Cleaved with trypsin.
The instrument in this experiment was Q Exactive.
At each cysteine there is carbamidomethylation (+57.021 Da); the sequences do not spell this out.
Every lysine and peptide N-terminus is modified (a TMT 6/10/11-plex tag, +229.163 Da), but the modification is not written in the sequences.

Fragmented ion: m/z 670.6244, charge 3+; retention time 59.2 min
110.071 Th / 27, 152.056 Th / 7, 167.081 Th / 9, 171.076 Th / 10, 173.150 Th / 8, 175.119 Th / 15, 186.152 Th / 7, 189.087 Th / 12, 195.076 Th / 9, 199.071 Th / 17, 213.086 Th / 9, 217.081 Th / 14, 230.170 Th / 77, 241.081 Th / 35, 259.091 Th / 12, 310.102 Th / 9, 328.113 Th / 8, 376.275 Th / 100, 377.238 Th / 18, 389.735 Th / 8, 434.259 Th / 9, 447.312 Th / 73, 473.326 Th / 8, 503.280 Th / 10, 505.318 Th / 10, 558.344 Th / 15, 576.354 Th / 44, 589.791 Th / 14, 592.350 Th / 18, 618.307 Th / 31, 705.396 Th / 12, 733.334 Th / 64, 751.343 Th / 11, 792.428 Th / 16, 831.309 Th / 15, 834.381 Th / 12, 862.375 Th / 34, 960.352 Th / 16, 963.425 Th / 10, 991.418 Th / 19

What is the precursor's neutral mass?
It is 2008.851 Da, since (m/z − 1.00728) × 3 gives that value.

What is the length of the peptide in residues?
It has 13 residues.

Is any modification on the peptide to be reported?
The answer is yes: phosphorylation on S3.

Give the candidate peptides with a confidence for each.
FGS(+79.97)DDEEESEEAK
Certainty: 99%

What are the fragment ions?
- internal ES-CO, 189.087
- internal ES-H2O, 199.071
- internal ES, 217.081
- whole tag, 230.170
- internal EE-H2O, 241.081
- internal EE, 259.091
- y1, 376.275
- b1, 377.238
- b2, 434.259
- y2, 447.312
- b3-H3PO4, 503.280
- y3-H2O, 558.344
- y3, 576.354
- b4-H3PO4, 618.307
- y4, 705.396
- b5-H3PO4, 733.334
- y5, 792.428
- b5, 831.309
- b6-H3PO4, 862.375
- b6, 960.352
- b7-H3PO4, 991.418

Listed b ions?
b1, b2, b5 and b6.

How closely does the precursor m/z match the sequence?
Against the calculated m/z of 670.6258, the error is -2.1 ppm.

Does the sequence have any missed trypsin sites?
Missed cleavages: none.